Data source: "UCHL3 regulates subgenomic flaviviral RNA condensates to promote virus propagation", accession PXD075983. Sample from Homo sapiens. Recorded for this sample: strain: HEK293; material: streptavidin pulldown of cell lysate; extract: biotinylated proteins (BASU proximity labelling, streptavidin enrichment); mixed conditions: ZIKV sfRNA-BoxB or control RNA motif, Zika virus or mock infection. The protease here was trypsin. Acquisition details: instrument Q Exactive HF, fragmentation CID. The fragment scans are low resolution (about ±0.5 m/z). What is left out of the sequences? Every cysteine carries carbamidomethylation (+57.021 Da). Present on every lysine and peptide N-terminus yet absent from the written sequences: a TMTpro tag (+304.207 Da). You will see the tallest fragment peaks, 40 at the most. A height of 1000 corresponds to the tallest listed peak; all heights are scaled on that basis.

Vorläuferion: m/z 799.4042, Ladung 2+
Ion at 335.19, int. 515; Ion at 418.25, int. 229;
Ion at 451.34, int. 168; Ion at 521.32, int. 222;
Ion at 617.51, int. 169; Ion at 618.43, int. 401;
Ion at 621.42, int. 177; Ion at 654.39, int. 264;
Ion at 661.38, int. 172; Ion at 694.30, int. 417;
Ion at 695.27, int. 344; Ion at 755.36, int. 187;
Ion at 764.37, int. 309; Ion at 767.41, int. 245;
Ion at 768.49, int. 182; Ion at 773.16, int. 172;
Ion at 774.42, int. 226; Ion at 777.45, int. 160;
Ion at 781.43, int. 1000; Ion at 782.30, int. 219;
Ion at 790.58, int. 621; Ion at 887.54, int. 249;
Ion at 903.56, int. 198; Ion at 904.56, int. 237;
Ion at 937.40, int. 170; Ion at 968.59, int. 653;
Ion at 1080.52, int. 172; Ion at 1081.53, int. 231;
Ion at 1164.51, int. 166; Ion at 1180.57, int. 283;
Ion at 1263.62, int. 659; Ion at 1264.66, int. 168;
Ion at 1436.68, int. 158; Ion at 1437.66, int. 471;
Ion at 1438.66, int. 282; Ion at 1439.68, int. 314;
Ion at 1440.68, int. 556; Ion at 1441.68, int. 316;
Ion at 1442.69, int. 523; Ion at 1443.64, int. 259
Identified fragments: y2+ at 335.19; y7+ at 937.40; y9+ at 1164.51; b3+ at 661.38; b4+ at 774.42; b5+ at 887.54; b8+ at 1263.62; precursor-H2O++ at 790.58; b8+ isotope at 1264.66
Likeliest peptide: ENILLCTDCR, probability 98%
PTMs: only the fixed ones | Elemental formula: C59[13C]7H113N17[15N]2O22S2 | Monoisotopic mass: 1596.7925 Da | Explained intensity: 24% | Species: Homo sapiens | Stretches of unproven order: N2-I3, C6-D8, C9-R10